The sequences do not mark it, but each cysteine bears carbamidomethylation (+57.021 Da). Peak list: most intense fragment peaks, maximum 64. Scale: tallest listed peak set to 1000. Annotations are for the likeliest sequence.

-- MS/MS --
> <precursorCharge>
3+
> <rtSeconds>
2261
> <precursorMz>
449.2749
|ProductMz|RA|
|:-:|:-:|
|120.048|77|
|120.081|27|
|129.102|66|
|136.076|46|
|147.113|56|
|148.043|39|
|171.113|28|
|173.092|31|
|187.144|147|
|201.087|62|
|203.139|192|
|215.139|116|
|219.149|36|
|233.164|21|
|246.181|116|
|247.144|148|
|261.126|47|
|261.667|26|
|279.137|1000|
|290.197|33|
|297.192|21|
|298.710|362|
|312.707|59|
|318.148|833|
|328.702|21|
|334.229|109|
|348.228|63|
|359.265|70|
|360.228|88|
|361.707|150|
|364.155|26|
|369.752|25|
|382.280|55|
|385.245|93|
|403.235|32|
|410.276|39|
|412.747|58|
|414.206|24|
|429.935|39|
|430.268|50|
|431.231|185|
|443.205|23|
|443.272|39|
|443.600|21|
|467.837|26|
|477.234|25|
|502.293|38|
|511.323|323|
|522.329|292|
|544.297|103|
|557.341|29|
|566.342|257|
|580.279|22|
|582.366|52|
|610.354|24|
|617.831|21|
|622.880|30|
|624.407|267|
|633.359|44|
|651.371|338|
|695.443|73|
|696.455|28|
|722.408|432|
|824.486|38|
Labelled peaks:
y1-H2O+ 129.10
Y immonium 136.08
y1+ 147.11
internal AE-CO 173.09
a2+ 187.14
internal AE 201.09
b2+ 215.14
y2+ 246.18
y4++ 261.67
internal KPA 297.19
b6++ 312.71
b7++ 348.23
y3+ 359.27
y6++ 361.71
internal LKPA 410.28
b8++ 412.75
parent-H2O+++ 443.27
parent-NH3+++ 443.60
internal IAEY 477.23
y9++ 502.29
b5+ 511.32
y4+ 522.33
y10-H2O++ 557.34
y10++ 566.34
y11++ 622.88
b6+ 624.41
y5-H2O+ 633.36
y5+ 651.37
b7+ 695.44
y6+ 722.41
b8+ 824.49
ID: TLKPAIAEYIVK
Confidence in the match: confident
Also possible: nothing close
Modifications: none; Error: +0.9 ppm; Intensity explained: 46%; Observed mass: 1344.803 Da; Order not fixed by the main ion series: P4-A5

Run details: Experimental condition: run type: standard. How were the ions fragmented? By HCD. These are synthetic peptides, not a digest.